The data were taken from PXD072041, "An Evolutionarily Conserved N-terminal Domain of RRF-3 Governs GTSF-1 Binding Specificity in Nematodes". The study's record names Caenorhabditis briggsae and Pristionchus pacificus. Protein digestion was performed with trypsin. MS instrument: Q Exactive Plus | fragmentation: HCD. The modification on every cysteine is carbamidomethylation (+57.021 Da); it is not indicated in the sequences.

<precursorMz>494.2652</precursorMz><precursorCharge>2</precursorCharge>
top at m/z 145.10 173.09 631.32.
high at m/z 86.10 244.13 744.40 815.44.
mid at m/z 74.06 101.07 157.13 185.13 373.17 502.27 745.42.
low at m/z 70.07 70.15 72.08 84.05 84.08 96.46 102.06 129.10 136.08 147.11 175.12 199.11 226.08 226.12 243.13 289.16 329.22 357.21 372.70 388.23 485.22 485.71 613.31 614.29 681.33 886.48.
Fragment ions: 175.12 is y1; 289.16 is y2; 388.23 is y3; 502.27 is y4; 631.32 is y5; 744.40 is y6; 372.70 is y6++; 815.44 is y7; 886.48 is y8; 173.09 is b2; 244.13 is b3; 357.21 is b4; 613.31 is y5-H2O; 614.29 is y5-NH3; 226.12 is b3-H2O; 74.06 is a1; 145.10 is a2; 329.22 is a4; 157.13 is internal AI-CO; 185.13 is internal AI; 243.13 is internal IE; 72.08 is immonium V; 84.05 is immonium E-H2O; 86.10 is immonium L/I; 102.06 is immonium E
Candidate peptides:
1. TAAIENVNR: 99%
Modified residues: none
Chemical formula: C40H70N14O15
Calculated mass: 986.5145 Da
Intensity explained: 88%
From protein: Vab-10 (WBGene00097822, A0A2A6BT21)
Neutral mass: 986.516 Da